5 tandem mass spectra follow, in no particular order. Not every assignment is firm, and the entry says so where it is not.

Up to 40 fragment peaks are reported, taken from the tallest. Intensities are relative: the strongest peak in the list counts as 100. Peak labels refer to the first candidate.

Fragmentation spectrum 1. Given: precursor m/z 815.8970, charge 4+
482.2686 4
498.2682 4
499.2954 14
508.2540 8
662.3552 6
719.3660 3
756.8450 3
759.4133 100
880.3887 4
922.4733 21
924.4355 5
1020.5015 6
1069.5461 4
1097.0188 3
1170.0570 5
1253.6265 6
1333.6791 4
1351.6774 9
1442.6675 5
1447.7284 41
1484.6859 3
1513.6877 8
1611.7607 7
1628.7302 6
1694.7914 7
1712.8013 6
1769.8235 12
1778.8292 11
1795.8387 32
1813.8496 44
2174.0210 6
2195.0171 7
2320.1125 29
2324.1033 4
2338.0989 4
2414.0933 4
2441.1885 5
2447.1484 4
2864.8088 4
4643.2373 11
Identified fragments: 499.2954 y4, 662.3552 y5, 759.4133 y6, 922.4733 y7, 1069.5461 y8, 1253.6265 y10, 1447.7284 y12, 756.8450 b14^2, 1611.7607 b15, 1712.8013 b16, 1813.8496 b17, 1170.0570 b22^2, 482.2686 y4-NH3, 1694.7914 b16-H2O, 1795.8387 b17-H2O, 2174.0210 b21-H2O
Putative peptide: SVSPFGHRPGMQC[+57.0215]AVTTPPPSFYPYPNLR - probable

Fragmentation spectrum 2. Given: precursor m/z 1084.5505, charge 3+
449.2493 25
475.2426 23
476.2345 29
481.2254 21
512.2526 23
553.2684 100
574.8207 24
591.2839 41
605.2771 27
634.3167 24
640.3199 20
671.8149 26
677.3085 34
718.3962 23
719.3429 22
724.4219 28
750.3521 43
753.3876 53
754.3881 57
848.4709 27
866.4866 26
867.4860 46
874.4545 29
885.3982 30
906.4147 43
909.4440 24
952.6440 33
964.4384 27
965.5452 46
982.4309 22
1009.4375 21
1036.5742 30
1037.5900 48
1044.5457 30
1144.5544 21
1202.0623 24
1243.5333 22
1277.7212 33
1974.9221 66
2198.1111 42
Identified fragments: 553.2684 y5, 753.3876 y7, 866.4866 y8, 965.5452 y9, 1036.5742 y10, 1277.7212 y12, 724.4219 y14^2, 605.2771 b5, 982.4309 b8, 1243.5333 b10, 1974.9221 b17, 848.4709 y8-H2O, 964.4384 b8-H2O
Putative peptide: MTQIMFETFNVPAMYVAIQAVLSLYASGR - probable

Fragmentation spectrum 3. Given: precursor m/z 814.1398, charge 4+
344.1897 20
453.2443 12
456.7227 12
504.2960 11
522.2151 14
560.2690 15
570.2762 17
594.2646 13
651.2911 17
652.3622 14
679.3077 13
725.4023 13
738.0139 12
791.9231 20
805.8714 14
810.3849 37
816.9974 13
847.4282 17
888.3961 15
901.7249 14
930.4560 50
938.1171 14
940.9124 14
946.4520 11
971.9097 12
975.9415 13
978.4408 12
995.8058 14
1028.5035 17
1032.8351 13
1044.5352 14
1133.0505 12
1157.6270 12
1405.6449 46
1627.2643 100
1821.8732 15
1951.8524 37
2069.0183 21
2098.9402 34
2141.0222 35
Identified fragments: 975.9415 y15^2, 1405.6449 y22^2, 344.1897 b7^2, 930.4560 b9, 522.2151 y8-NH3^2, 456.7227 b9-H2O^2, 1627.2643 precursor^2
Putative peptide: GTLTADKNEILFSEFHINYNNEPHMYR - possible

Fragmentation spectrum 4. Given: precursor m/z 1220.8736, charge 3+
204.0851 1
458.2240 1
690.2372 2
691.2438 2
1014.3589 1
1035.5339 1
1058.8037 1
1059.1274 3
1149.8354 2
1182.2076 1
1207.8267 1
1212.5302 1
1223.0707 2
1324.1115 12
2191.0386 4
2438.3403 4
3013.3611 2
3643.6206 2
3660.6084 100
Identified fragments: 458.2240 b4, 2191.0386 b22, 3660.6084 precursor
Putative peptide: ITNEPTGGSGATGNC[+57.0215]PHLLEAIPC[+57.0215]EEPSC[+57.0215]YDWK - possible

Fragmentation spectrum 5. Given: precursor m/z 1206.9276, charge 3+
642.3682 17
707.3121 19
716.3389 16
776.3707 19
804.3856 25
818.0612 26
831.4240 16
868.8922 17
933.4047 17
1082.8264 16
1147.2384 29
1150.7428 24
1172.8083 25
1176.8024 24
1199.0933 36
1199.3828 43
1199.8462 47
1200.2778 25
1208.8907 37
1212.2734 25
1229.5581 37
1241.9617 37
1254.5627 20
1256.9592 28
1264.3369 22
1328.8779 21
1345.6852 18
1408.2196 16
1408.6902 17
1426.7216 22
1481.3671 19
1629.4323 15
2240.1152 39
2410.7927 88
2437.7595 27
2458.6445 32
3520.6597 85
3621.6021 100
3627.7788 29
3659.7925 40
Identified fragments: 2240.1152 y20, 1408.2196 y25^2, 804.3856 b7, 933.4047 b8
Putative peptide: IFEEDAVEFISVPVPEFADSDPANIVHDFNKK - possible

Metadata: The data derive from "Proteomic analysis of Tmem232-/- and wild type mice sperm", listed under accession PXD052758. The sample is from Mus musculus. Protein cleavage by trypsin. What were the spectra measured on? timsTOF Pro. Processing: isotope clusters collapsed and converted to charge 1; other peaks left as measured.